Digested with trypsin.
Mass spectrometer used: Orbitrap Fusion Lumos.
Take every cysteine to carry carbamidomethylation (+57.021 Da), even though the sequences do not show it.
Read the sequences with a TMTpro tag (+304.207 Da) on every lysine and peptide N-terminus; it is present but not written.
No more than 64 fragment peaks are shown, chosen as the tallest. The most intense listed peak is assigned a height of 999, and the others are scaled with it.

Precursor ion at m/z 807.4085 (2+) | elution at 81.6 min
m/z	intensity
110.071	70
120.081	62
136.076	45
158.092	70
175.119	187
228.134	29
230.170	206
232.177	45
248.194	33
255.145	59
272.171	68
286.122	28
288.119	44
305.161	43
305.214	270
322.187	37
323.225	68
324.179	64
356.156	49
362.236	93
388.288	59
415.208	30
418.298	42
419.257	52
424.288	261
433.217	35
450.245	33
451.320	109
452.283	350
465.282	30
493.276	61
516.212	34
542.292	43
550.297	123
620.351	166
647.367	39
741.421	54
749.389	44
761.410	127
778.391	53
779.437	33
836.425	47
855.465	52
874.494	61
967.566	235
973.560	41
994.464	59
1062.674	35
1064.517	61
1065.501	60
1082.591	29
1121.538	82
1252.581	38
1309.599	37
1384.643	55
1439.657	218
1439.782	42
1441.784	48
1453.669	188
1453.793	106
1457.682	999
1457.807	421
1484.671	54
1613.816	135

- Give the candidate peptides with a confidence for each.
  GMGPMSEAVQFR 99%

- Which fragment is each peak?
  imm(F) (120.08), y1-17 (158.09), y1 (175.12), internal-MGP (286.12), internal-SEA (288.12), y2-17 (305.16), tag ion (305.21), y2 (322.19), b1 (362.24), y3-17 (433.22), y3 (450.25), a2 (465.28), b2 (493.28), internal-PMSEA (516.21), b3 (550.30), y5 (620.35), y6 (749.39), b5 (778.39), y7 (836.43), b7 (994.46), y9 (1064.52), b8 (1065.50), y10 (1121.54), y11 (1252.58), prec (1613.82)

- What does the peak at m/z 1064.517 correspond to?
  The peak at m/z 1064.517 comes from y9, that is, the last 9 residues (PMSEAVQFR), charge 1+.

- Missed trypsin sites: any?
  No site was missed.